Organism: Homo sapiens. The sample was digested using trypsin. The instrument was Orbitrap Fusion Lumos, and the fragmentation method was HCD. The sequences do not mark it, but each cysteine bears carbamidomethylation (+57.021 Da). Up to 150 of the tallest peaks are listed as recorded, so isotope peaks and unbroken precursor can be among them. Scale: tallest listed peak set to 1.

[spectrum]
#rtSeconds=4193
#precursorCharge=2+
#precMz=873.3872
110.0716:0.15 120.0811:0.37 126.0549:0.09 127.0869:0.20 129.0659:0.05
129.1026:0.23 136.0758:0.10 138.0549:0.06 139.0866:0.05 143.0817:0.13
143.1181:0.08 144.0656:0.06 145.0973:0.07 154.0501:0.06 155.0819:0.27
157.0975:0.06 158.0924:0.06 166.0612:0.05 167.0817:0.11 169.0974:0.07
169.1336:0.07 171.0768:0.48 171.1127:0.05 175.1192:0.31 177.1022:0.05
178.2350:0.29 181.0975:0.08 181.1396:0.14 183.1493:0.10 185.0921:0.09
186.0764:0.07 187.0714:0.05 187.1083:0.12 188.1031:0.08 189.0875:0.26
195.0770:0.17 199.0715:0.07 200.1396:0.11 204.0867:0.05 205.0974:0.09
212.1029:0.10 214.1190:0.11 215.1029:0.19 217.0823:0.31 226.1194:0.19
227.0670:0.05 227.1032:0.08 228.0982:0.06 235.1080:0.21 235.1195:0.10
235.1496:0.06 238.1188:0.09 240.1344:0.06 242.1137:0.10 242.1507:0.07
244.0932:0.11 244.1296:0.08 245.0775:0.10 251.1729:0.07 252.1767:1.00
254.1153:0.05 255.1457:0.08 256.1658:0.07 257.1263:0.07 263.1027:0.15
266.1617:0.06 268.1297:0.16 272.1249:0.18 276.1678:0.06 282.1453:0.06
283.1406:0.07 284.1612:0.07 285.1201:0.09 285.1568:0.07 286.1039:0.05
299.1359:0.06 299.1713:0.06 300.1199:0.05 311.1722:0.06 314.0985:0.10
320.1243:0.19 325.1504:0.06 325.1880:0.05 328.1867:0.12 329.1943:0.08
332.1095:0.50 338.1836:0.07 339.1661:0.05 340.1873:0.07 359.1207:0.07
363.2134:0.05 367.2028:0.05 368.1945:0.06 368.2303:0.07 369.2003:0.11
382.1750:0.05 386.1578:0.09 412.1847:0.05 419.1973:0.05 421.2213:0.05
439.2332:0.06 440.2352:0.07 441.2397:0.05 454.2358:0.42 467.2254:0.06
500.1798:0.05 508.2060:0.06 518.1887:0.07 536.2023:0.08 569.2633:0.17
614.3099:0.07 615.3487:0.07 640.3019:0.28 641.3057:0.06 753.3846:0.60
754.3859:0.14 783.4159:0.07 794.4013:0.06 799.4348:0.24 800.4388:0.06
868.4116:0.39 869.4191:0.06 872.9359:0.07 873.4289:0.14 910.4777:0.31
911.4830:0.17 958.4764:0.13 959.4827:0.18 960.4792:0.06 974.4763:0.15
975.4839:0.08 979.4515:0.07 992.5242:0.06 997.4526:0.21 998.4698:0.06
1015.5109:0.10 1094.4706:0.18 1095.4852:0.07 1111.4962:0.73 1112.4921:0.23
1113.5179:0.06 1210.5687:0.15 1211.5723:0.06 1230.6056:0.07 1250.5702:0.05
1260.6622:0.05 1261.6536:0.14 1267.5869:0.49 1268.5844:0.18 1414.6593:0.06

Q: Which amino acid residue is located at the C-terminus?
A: R, arginine.

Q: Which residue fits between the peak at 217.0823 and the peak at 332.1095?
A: Observed difference: 115.0272. Matching residue: aspartate (D). Residue mass: 115.0269.

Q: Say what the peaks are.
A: 120.0811 = imm(F), 129.1026 = int. GV-CO, 157.0975 = int. GV, 177.1022 = int. FG-CO, 181.1396 = y1, 187.0714 = int. AD, 189.0875 = a2, 199.0715 = b2-H2O, 205.0974 = int. FG, 214.1190 = int. VN, 217.0823 = b2, 227.0670 = int. ED-H2O, 235.1080 = int. DF-CO, 235.1496 = y2-NH3, 244.0932 = int. NE, 245.0775 = int. ED, 252.1767 = y2, 263.1027 = int. DF, 314.0985 = b3-H2O, 320.1243 = int. DFG, 332.1095 = b3, 359.1207 = int. NED, 367.2028 = y3, 454.2358 = y4, 508.2060 = a5, 518.1887 = b5-H2O, 536.2023 = b5, 569.2633 = y5, 640.3019 = y6, 641.3057 = y6 iso1, 753.3846 = y7, 754.3859 = y7 iso1, 868.4116 = y8, 869.4191 = y8 iso1, 979.4515 = y9-H2O, 997.4526 = y9, 1094.4706 = y10-NH3, 1111.4962 = y10, 1112.4921 = y10 iso1, 1210.5687 = y11, 1211.5723 = y11 iso1, 1250.5702 = y12-NH3, 1267.5869 = y12, 1268.5844 = y12 iso1, 1414.6593 = y13

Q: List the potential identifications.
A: SEDFGVNEDLADSDAR[Label:13C(6)]
Est. probability: 99%
Other possibilities: none in contention

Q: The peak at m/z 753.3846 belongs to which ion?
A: Ion y7 is the peak at m/z 753.3846: the last 7 residues (LADSDAR), charge 1+.

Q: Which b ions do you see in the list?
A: b2, b3 and b5.

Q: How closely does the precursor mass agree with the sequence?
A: Using the theoretical m/z of 873.3814, one obtains an error of +6.6 ppm.

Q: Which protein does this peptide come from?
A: Annexin A1 (ANXA1, P04083), residues 189 to 204.